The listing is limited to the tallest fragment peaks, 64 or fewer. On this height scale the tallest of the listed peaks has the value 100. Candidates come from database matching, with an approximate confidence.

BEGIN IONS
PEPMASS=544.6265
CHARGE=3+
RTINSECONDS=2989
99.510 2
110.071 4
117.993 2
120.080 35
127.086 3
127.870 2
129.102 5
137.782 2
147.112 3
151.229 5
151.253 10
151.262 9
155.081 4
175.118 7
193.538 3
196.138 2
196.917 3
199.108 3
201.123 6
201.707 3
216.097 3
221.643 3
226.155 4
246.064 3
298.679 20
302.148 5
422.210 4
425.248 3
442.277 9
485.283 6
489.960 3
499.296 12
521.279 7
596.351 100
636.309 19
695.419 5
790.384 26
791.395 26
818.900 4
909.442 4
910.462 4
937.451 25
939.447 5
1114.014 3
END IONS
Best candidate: HGNLVDPGFVPGPGLR
Match probability: 99%
Also possible: n/a
Precursor mass error: -0.2 ppm
Cleavages seen: 9 of 15
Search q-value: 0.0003
Neutral mass: 1630.858 Da
Residues whose order the peaks leave open: H1-L4, P7-G8, P13-L15
Peak annotations: 110.071 imm(H); 120.080 imm(F); 127.086 PG-CO internal; 155.081 PG internal; 175.118 y1; 221.643 y4++; 298.679 y6++; 302.148 PGF internal; 422.210 b4; 425.248 y4-NH3; 442.277 y4; 499.296 y5; 521.279 b5; 596.351 y6; 636.309 b6; 695.419 y7; 790.384 b8; 791.395 b8 isotope; 937.451 b9

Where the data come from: The sample under study is from Arabidopsis thaliana. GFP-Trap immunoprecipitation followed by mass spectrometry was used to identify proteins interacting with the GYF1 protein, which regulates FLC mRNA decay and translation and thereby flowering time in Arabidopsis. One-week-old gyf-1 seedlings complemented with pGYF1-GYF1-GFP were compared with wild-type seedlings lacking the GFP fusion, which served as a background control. Conditions of this sample: material: seedlings; time: 1 week old; genotype: gyf-1 complemented with pGYF1-GYF1-GFP; treatment: GFP-Trap pull-down; extract: GFP-Trap immunoprecipitate, on-bead digest. Proteins were cut into peptides with trypsin. Measured on Orbitrap Eclipse (HCD).